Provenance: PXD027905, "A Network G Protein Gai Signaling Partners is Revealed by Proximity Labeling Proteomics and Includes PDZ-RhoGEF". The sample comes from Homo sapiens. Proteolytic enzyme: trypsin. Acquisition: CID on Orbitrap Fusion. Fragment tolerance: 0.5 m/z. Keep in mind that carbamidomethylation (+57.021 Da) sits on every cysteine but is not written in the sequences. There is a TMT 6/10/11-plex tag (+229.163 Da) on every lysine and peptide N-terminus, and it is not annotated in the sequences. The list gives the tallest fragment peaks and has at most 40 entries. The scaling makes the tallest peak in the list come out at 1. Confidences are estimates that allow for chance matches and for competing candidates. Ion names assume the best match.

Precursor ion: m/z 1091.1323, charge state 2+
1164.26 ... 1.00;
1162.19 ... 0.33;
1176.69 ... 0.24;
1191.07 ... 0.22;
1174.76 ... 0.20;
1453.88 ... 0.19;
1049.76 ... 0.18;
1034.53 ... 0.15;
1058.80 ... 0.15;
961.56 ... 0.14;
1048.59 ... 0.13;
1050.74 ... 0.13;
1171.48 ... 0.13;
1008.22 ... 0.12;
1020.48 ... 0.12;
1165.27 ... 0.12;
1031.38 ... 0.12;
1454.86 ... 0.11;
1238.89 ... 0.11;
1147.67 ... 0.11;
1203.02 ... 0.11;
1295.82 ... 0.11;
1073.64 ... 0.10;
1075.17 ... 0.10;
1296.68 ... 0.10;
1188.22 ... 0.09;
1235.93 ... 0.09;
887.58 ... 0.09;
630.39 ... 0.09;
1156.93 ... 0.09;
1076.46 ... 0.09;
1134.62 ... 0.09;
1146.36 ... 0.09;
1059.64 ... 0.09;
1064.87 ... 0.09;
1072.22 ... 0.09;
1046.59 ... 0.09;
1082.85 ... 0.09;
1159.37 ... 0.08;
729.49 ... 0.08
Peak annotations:
y6	961.56
y7	1048.59
y8	1147.67
b4	630.39
b5	729.49
b7	887.58
b8	1034.53
Suggested sequence: SAELVGTFVSPEVFLK
Conf.: 90%
Alternative assignments: none found
Monoisotopic mass: 2180.2499 Da; Mass error: +0.1 ppm; Intensity explained: 14%; Backbone bonds with an ion: 6 of 15; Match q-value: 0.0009; Protein: Dynein axonemal assembly factor 5 (DNAAF5, Q86Y56); Position in protein: 423-438; Observed mass: 2180.250 Da; Residues the ladder does not order: S1-L4, G6-T7, P11-K16